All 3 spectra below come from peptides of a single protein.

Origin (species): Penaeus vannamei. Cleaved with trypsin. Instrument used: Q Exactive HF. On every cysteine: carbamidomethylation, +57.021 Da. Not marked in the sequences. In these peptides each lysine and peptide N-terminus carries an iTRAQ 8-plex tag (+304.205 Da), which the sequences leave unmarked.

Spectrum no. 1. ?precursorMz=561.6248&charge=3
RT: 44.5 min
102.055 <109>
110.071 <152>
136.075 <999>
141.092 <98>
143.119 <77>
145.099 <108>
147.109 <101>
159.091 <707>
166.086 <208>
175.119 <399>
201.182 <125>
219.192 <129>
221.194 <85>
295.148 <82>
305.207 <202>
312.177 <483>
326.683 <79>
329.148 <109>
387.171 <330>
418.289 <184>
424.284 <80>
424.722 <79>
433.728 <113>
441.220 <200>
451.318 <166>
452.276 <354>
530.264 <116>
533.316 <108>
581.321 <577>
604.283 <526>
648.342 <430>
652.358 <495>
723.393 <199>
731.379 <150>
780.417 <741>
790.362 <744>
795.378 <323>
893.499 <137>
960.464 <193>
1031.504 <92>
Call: FEAAGIWYEHR
Match probability: 0.99
Next best: none
Fragment annotation: 102.06 imm(E), 110.07 imm(H), 136.08 imm(Y), 159.09 imm(W), 175.12 y1+, 295.15 y2-NH3+, 312.18 y2+, 387.17 y5-NH3++, 424.28 a1+, 441.22 y3+, 452.28 b1+, 581.32 b2+, 604.28 y4+, 652.36 b3+, 723.39 b4+, 780.42 b5+, 790.36 y5+, 893.50 b6+, 960.46 y7+, 1031.50 y8+

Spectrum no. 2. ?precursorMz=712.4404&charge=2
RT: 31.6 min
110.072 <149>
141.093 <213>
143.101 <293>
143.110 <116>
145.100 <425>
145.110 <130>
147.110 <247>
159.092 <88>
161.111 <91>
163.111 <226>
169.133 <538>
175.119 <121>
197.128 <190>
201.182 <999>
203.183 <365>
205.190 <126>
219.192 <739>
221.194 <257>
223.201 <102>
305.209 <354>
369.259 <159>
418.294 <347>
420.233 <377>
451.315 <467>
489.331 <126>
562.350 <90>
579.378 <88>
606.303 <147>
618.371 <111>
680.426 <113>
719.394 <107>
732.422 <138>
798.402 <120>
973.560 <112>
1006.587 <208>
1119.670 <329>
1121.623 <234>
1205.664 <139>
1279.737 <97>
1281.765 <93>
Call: LAENLQK
Match probability: 0.99
Next best: none
Fragment annotation: 305.21 cleaved tag, 418.29 b1+, 451.32 y1+, 489.33 b2+, 562.35 y2-NH3+, 579.38 y2+, 618.37 b3+, 732.42 b4+, 973.56 b6+, 1006.59 y6+

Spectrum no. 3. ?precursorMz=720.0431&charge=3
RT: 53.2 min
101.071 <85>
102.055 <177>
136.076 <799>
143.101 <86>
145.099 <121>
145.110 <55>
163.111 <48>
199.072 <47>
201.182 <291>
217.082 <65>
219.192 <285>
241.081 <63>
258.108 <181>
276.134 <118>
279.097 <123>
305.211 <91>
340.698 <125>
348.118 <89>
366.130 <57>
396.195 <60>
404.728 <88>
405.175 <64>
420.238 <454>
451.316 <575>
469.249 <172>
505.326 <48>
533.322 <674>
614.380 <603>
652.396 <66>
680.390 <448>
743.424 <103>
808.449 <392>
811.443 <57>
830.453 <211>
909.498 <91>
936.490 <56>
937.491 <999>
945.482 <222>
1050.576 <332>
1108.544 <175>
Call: DIFQEIYDSEYK
Match probability: 0.99
Next best: none
Fragment annotation: 101.07 imm(Q), 102.06 imm(E), 136.08 imm(Y), 199.07 int SE-H2O, 217.08 int SE, 258.11 int QE, 276.13 int FQ, 279.10 int YD, 305.21 cleaved tag, 348.12 int YDS-H2O, 366.13 int YDS, 405.18 int FQE, 420.24 b1+, 451.32 y1+, 505.33 a2+, 533.32 b2+, 614.38 y2+, 652.40 a3+, 680.39 b3+, 743.42 y3+, 808.45 b4+, 830.45 y4+, 909.50 a5+, 937.49 b5+, 945.48 y5+, 1050.58 b6+, 1108.54 y6+

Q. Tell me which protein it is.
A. isocitrate dehydrogenase (NADP(+)) (C7M84_010014, A0A3R7M382).

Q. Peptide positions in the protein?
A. DIFQEIYDSEYK (134-145), FEAAGIWYEHR (148-158), LAENLQK (310-316).

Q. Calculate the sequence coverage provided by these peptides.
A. Coverage 9% (30/320 residues).